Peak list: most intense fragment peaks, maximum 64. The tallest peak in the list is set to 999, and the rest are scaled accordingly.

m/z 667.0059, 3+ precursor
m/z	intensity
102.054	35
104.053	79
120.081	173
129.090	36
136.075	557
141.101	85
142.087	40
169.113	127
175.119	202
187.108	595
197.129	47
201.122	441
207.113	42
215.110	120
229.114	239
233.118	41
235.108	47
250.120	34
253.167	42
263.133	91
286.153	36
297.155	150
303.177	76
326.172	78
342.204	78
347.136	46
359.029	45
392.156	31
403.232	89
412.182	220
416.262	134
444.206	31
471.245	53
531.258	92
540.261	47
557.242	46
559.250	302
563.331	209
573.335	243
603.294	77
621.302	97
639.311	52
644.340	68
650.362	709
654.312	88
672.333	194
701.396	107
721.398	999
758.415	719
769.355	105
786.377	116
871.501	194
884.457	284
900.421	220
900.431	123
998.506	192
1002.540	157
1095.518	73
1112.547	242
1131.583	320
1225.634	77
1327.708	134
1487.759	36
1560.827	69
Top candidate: DIIESNPVEMLGQGIIDR, probability 90%
Modifications: none; Calculated monoisotopic mass: 1998.0092 Da; Precursor error: -6.7 ppm; Bonds covered: 11 of 17; Residues the ladder does not order: D1-I3, S5-N6, P7-V8, G14-I15, I16-D17
Identified fragments: {"102.054": "imm E", "104.053": "imm M", "175.119": "y1", "201.122": "a2", "326.172": "PVE internal", "342.204": "b3", "403.232": "y3", "444.206": "IESN internal", "471.245": "b4", "540.261": "b5-18", "573.335": "y5", "654.312": "b6-18", "701.396": "y6", "758.415": "y7", "871.501": "y8", "1002.540": "y9", "1131.583": "y10", "1327.708": "y12"}
Apparently also in the isolation window: DVPAQDFINNYASFLQR [z=3] - y2 303.177, y3 416.262, y4 563.331, y5 650.362, y6 721.398, y8 998.506, y9 1112.547, y10 1225.634

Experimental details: Cleavage enzyme: trypsin.